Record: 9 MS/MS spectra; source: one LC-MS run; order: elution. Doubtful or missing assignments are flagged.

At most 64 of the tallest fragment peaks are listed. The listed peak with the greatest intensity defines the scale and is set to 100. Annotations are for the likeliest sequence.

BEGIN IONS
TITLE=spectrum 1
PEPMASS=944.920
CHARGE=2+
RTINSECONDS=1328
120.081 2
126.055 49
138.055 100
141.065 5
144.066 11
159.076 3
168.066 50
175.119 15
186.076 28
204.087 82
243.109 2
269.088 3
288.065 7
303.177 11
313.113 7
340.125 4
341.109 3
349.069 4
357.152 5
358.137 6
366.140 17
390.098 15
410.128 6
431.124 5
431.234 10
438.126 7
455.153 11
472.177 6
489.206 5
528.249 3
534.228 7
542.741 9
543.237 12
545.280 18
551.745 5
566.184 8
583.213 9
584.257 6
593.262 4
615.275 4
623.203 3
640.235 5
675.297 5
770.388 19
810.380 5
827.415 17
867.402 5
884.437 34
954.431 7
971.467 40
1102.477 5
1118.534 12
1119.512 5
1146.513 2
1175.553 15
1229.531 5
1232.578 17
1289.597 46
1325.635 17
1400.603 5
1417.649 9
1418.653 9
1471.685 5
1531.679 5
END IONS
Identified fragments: {"y1": 175.119, "y2": 303.177, "y3": 431.234, "y4": 545.280, "y6": 770.388, "y7": 827.415, "y8": 884.437, "y9": 971.467, "y10": 1118.534, "y11": 1175.553, "y12": 1232.578, "y13": 1289.597, "y14": 1417.649, "y15": 1531.679, "b3": 243.109, "b4": 358.137, "b5": 472.177, "y4-NH3": 528.249, "y7-NH3": 810.380, "y8-NH3": 867.402, "y9-NH3": 954.431, "b4-H2O": 340.125, "b4-NH3": 341.109, "b5-NH3": 455.153, "b6-NH3": 583.213, "b7-NH3": 640.235, "int(NQGG)": 357.152, "immonium F": 120.081, "y14 13C": 1418.653}
Ranking: {"NAGN[+0.9840]NQGGGFSGGPQNQQR": "more likely than not", "N[+0.9840]AGNNQGGGFSGGPQNQQR": "less likely", "NAGNN[+0.9840]QGGGFSGGPQNQQR": "less likely"}
Same sequence; the site is what is uncertain.
From protein: Protein no-on-transient A (nonA, Q04047)

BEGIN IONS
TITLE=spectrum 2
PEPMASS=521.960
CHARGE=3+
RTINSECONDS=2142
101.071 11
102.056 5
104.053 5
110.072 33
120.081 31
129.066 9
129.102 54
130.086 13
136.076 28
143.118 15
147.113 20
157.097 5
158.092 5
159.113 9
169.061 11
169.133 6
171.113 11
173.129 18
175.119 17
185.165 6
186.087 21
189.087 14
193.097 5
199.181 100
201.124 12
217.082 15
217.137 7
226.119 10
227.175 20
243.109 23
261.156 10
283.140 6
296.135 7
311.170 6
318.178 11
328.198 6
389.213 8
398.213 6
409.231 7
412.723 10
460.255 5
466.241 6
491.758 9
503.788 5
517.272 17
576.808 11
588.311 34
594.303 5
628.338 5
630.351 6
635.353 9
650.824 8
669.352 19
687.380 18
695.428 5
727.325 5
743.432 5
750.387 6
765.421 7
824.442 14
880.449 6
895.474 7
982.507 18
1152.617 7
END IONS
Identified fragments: {"y1": 147.113, "y2": 261.156, "y3": 318.178, "y4": 389.213, "y5": 460.255, "y6": 517.272, "y7": 588.311, "y8": 687.380, "y9": 824.442, "y9(2+)": 412.723, "y10": 895.474, "y11": 982.507, "y11(2+)": 491.758, "y13": 1152.617, "y13(2+)": 576.808, "y15(2+)": 669.352, "b2": 227.175, "y1-H2O": 129.102, "y1-NH3": 130.086, "a2": 199.181, "int(AG)": 129.066, "int(IG-CO)": 143.118, "int(GQ-CO)": 158.092, "int(IG)": 171.113, "int(IS-CO)": 173.129, "int(GQ)": 186.087, "int(IS)": 201.124, "int(GQG)": 243.109, "int(SAH)": 296.135, "immonium Q": 101.071, "immonium H": 110.072}
Ranking: {"LIGQGISAHVAGAAGNK": "almost certain"}
Mods: none
Calculated mass: 1562.8529 Da
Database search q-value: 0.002
Termini: one end was not made by the enzyme

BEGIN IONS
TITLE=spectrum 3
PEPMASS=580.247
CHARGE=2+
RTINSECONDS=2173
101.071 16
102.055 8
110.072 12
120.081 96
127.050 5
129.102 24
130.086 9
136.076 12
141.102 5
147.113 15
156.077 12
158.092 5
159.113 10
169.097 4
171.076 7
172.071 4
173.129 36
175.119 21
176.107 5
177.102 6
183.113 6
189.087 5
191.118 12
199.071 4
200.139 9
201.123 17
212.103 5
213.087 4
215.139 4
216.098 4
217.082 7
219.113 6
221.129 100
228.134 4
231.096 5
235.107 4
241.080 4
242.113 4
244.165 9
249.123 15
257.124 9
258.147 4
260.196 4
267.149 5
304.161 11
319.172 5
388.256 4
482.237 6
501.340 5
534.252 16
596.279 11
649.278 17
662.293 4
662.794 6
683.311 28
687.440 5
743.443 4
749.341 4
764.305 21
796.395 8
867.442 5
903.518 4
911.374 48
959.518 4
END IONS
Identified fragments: {"y1": 175.119, "y2": 304.161, "y4": 534.252, "y5": 649.278, "y6": 764.305, "y7": 911.374, "b2": 249.123, "y1-NH3": 158.092, "a2": 221.129, "int(DT-CO)": 189.087, "int(DT-H2O)": 199.071, "int(TE-H2O)": 213.087, "int(DT)": 217.082, "int(TE)": 231.096, "immonium E": 102.055, "immonium F": 120.081}
Ranking: {"TFFDDTEER": "almost certain"}
Mods: none
Calculated mass: 1158.4829 Da
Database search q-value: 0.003
From protein: LD14924p (Nxf3, Q8IQK4)
Termini: one end was not made by the enzyme

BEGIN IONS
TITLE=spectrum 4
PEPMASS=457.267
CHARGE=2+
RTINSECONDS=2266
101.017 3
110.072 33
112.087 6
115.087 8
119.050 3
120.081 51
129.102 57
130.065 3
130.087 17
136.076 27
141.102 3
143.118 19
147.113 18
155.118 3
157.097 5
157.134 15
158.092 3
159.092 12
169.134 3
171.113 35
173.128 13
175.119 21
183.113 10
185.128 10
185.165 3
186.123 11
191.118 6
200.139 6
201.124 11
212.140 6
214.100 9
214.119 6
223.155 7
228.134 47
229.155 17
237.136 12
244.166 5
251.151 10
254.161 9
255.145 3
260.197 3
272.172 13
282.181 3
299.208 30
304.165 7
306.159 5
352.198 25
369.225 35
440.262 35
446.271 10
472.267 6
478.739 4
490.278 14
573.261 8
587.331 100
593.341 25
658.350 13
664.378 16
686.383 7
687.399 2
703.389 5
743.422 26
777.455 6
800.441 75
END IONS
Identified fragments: {"y2": 272.172, "y3": 369.225, "y4": 440.262, "y5": 587.331, "y7": 743.422, "y8": 800.441, "b2": 171.113, "b3": 228.134, "y2-H2O": 254.161, "y2-NH3": 255.145, "y3-NH3": 352.198, "a2": 143.118, "a3": 200.139, "int(GV-CO)": 129.102, "int(GV)": 157.097, "int(GGV)": 214.119, "int(GVF)": 304.165, "int(FAPR)": 472.267, "immonium R-NH3": 112.087, "immonium F": 120.081}
Ranking: {"LGGVFAPRP": "almost certain"}
Mods: none
Calculated mass: 912.5181 Da
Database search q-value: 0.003
From protein: Small ribosomal subunit protein eS4 (RpS4, P41042)
Termini: one end was not made by the enzyme

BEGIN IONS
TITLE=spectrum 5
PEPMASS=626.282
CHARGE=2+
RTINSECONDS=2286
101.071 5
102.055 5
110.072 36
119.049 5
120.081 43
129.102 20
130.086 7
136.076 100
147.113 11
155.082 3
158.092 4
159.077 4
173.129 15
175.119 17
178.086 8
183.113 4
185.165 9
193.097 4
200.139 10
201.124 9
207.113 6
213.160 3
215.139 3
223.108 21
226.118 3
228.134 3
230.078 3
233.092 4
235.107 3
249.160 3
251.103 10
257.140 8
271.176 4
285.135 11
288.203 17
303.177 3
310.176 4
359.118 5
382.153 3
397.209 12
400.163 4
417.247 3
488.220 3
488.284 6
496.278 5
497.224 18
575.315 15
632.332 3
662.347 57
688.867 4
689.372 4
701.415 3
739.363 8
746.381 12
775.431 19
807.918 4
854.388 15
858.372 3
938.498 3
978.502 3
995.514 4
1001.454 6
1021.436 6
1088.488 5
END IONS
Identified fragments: {"y1": 147.113, "y2": 310.176, "y3": 397.209, "y4": 496.278, "y6": 739.363, "y7": 854.388, "y8": 1001.454, "y9": 1088.488, "b2": 251.103, "y1-H2O": 129.102, "y1-NH3": 130.086, "b2-H2O": 233.092, "a2": 223.108, "int(N[+0.9840]NE)": 359.118, "immonium E": 102.055, "immonium F": 120.081, "immonium Y": 136.076}
Ranking: {"YSFN[+0.9840]NEVSYK": "highly likely"}
Mods: deamidation on N4
Calculated mass: 1250.5455 Da
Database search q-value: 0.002

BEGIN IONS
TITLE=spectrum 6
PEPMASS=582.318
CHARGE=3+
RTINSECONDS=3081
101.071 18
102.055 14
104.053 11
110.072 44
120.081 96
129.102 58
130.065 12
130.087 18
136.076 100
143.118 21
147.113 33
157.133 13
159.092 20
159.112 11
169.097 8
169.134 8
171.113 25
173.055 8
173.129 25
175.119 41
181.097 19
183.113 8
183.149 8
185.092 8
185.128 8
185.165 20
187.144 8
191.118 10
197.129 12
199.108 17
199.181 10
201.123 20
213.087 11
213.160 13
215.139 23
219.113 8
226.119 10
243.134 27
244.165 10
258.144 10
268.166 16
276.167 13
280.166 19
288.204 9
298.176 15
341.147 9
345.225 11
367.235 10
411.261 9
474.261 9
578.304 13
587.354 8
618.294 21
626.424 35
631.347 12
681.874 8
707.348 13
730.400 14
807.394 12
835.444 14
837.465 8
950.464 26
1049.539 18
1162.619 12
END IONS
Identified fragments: {"y1": 175.119, "y4": 578.304, "y5": 707.348, "y6": 835.444, "y7": 950.464, "y8": 1049.539, "y9": 1162.619, "y10(2+)": 631.347, "y11(2+)": 681.874, "y12(2+)": 730.400, "b2": 173.055, "a3": 258.144, "int(GIP)": 268.166, "int(PTV-H2O)": 280.166, "int(PTV)": 298.176, "int(IPTV)": 411.261, "immonium Q": 101.071, "immonium E": 102.055, "immonium F": 120.081}
Ranking: {"N[+0.9840]GIPTVLVDKEQQFR": "more likely than not", "NGIPTVLVDKEQQFR via the M+1 peak": "less likely"}
The 1 Da shift has two readings: isotope or deamidation.

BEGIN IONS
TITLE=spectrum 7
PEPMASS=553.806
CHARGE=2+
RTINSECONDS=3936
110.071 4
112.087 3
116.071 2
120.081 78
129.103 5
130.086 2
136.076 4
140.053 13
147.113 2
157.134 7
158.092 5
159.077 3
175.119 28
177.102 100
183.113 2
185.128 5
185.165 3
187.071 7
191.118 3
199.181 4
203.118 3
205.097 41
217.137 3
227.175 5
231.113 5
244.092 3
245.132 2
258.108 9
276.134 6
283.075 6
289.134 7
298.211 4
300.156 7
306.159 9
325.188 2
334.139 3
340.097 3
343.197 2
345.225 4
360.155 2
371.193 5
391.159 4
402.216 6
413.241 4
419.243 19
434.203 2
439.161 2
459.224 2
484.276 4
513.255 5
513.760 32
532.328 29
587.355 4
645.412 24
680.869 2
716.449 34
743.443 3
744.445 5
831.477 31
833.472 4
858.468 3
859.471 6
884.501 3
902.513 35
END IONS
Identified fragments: {"y1": 175.119, "y2": 306.159, "y3": 419.243, "y4": 532.328, "y5": 645.412, "y6": 716.449, "y7": 831.477, "y8": 902.513, "b2": 205.097, "b3": 276.134, "b4": 391.159, "y1-NH3": 158.092, "y2-NH3": 289.134, "y3-NH3": 402.216, "y8-H2O": 884.501, "a2": 177.102, "int(AL-CO)": 157.134, "int(AD-CO)": 159.077, "int(AL)": 185.128, "int(AD)": 187.071, "int(LI-CO)": 199.181, "int(LM-CO)": 217.137, "int(LI)": 227.175, "int(LM)": 245.132, "int(ADA)": 258.108, "int(ALI)": 298.211, "int(DAL)": 300.156, "int(FAD)": 334.139, "int(ADAL)": 371.193, "int(DALI)": 413.241, "immonium R-NH3": 112.087, "immonium F": 120.081}
Ranking: {"GFADALILMR": "almost certain"}
Mods: none
Calculated mass: 1105.5954 Da
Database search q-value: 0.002
From protein: Ribonucleoside-diphosphate reductase large subunit (RnrL, P48591)
Termini: one end was not made by the enzyme

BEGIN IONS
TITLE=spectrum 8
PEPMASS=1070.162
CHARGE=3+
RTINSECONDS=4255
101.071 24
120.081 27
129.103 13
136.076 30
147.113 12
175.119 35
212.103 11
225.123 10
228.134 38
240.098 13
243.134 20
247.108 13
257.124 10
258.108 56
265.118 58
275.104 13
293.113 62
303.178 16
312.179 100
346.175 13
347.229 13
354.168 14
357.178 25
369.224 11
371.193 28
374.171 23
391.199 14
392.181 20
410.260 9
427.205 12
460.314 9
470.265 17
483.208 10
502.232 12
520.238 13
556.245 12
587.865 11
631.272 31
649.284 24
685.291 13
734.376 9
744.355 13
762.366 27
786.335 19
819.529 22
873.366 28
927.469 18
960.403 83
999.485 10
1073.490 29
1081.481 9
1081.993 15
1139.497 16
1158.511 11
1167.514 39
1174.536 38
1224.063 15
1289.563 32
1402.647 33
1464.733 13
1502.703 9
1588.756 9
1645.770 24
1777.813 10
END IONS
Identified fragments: {"y1": 175.119, "y2": 312.179, "y3": 427.205, "y4": 556.245, "y5": 685.291, "y6": 786.335, "y7": 873.366, "y8": 960.403, "y9": 1073.490, "y10": 1174.536, "y11": 1289.563, "y12": 1402.647, "y14": 1588.756, "y15": 1645.770, "y19(2+)": 1081.481, "y21(2+)": 1167.514, "y22(2+)": 1224.063, "b2": 293.113, "b3": 392.181, "b4": 520.238, "b5": 649.284, "b6": 762.366, "b2-H2O": 275.104, "b3-H2O": 374.171, "b4-H2O": 502.232, "b5-H2O": 631.272, "b6-H2O": 744.355, "a2": 265.118, "a6": 734.376, "int(EL-H2O)": 225.123, "int(VQ)": 228.134, "int(QE-H2O)": 240.098, "int(EL)": 243.134, "int(QQ)": 257.124, "int(QE)": 258.108, "int(VQE)": 357.178, "int(QEL)": 371.193, "int(YVQ)": 391.199, "int(VQEL)": 470.265, "immonium Q": 101.071, "immonium Y": 136.076}
Ranking: {"EYVQELIGN[+0.9840]EQQMGSVLDTISSTEEDHR": "highly likely", "EYVQELIGNEQ[+0.9840]QMGSVLDTISSTEEDHR": "less likely", "EYVQELIGNEQQ[+0.9840]MGSVLDTISSTEEDHR": "less likely"}
Same sequence; the site is what is uncertain.
Mods: deamidation on N9
Calculated mass: 3207.4514 Da
From protein: LD14924p (Nxf3, Q8IQK4)

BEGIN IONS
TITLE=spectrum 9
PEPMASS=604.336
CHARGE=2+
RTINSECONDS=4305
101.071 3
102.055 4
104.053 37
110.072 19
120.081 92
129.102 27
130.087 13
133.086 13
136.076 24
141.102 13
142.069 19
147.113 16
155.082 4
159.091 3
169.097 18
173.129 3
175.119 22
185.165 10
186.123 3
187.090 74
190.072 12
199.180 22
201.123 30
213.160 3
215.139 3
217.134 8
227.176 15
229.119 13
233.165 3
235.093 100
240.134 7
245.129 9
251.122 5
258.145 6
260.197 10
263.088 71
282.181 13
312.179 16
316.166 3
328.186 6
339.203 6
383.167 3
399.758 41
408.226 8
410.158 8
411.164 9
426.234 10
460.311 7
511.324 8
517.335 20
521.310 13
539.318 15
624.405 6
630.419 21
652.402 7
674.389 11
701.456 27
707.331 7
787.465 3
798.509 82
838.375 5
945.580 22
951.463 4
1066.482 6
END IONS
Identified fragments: {"y1": 147.113, "y2": 260.197, "y4": 460.311, "y5": 517.335, "y6": 630.419, "y7": 701.456, "y8": 798.509, "y8(2+)": 399.758, "y9": 945.580, "b2": 263.088, "b3": 410.158, "y1-H2O": 129.102, "y1-NH3": 130.087, "a2": 235.093, "int(PA-CO)": 141.102, "int(PA)": 169.097, "int(SL-CO)": 173.129, "int(LL-CO)": 199.180, "int(SL)": 201.123, "int(FP-CO)": 217.134, "int(LL)": 227.176, "int(LGS-H2O)": 240.134, "int(FP)": 245.129, "int(LGS)": 258.145, "int(PAL)": 282.181, "int(FPA)": 316.166, "int(PALG)": 339.203, "int(PALGS)": 426.234, "int(PALGSL)": 539.318, "immonium M": 104.053, "immonium F": 120.081}
Ranking: {"MMFPALGSLLK": "almost certain"}
Mods: none
Calculated mass: 1206.6505 Da
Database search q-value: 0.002
Termini: one end was not made by the enzyme

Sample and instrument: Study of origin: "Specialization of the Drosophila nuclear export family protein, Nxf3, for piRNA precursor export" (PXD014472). The sample comes from Drosophila melanogaster. The sample: strain: w1118; material: ovary; genotype: wild type (control); time: 3-5 days old; treatment: Nxf3 immunoprecipitation; extract: anti-Nxf3 immunoprecipitate, on-bead trypsin digest. Protein cleavage by trypsin. The peptide ions were fragmented by HCD; the mass spectrometer was Q Exactive HF.